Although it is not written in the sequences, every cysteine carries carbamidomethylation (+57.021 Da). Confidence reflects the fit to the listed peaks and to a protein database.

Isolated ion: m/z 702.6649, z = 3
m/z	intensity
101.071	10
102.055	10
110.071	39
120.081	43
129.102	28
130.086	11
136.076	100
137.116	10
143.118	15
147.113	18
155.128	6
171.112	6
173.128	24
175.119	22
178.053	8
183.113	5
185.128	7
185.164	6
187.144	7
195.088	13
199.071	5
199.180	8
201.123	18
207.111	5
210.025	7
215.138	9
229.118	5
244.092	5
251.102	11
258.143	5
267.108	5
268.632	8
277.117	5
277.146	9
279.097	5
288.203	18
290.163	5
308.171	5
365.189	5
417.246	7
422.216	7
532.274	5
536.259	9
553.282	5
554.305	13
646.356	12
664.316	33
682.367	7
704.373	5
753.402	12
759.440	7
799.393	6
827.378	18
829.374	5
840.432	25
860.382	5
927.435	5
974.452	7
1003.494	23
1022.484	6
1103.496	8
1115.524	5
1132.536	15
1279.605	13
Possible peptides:
1. HGLGGNQYFEYSAQHEIR, 0.99
Modifications: none
Molecular formula: C93H132N28O29
Error: +0.7 ppm
From protein: Polypeptide N-acetylgalactosaminyltransferase 3 (GALNT3, Q14435)
Location: 536-553
Order not fixed by the main ion series: H1-G2
Fragment annotation: 101.071 -> imm Q | 102.055 -> imm E | 110.071 -> imm H | 120.081 -> imm F | 136.076 -> imm Y | 143.118 -> int GL-CO | 171.112 -> int GL | 175.119 -> y1 | 195.088 -> b2 | 251.102 -> int YS | 267.108 -> int HE | 268.632 -> b6 2+ | 277.117 -> int FE | 288.203 -> y2 | 290.163 -> b3-H2O | 308.171 -> b3 | 365.189 -> b4 | 417.246 -> y3 | 422.216 -> b5 | 536.259 -> b6 | 554.305 -> y4 | 664.316 -> b7 | 682.367 -> y5 | 753.402 -> y6 | 827.378 -> b8 | 840.432 -> y7 | 974.452 -> b9 | 1003.494 -> y8 | 1103.496 -> b10 | 1115.524 -> y9-NH3 | 1132.536 -> y9 | 1279.605 -> y10

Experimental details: The specimen is from Homo sapiens. The sample: material: breast tumour tissue (FFPE) spiked with super-SILAC mix. Fragmentation | HCD.